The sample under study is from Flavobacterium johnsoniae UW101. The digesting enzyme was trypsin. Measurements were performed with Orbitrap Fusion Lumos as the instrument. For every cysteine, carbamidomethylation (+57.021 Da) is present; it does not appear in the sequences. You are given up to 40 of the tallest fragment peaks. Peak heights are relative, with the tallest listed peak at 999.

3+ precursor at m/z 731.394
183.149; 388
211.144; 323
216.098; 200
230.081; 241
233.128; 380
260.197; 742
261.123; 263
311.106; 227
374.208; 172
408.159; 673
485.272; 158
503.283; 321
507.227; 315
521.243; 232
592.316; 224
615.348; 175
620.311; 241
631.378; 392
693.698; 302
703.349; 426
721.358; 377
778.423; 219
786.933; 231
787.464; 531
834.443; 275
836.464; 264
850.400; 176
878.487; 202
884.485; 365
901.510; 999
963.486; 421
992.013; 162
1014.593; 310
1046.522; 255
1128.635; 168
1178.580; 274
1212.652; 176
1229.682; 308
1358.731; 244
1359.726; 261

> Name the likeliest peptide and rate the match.
LPYM[+15.9949]VTLETNLNGVKNEIK - probable, 90%; PLYM[+15.9949]VTLETNLNGVKNEIK - unlikely, 10%

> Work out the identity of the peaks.
260.197 is y2+ | 503.283 is y4+ | 631.378 is y5+ | 787.464 is y7+ | 901.510 is y8+ | 1014.593 is y9+ | 1128.635 is y10+ | 1229.682 is y11+ | 615.348 is y11++ | 1358.731 is y12+ | 786.933 is y14++ | 836.464 is y15++ | 693.698 is y18+++ | 211.144 is b2+ | 374.208 is b3+ | 521.243 is b4+ | 620.311 is b5+ | 721.358 is b6+ | 834.443 is b7+ | 963.486 is b8+ | 1178.580 is b10+ | 485.272 is y4-H2O+ | 884.485 is y8-NH3+ | 1212.652 is y11-NH3+ | 778.423 is y14-NH3++ | 703.349 is b6-H2O+ | 1046.522 is b9-H2O+ | 183.149 is a2+ | 592.316 is a5+ | 216.098 is int. TN | 233.128 is int. PY-CO | 261.123 is int. PY | 311.106 is int. YM[+15.9949] | 408.159 is int. PYM[+15.9949] | 507.227 is int. PYM[+15.9949]V | 1359.726 is y12+ iso1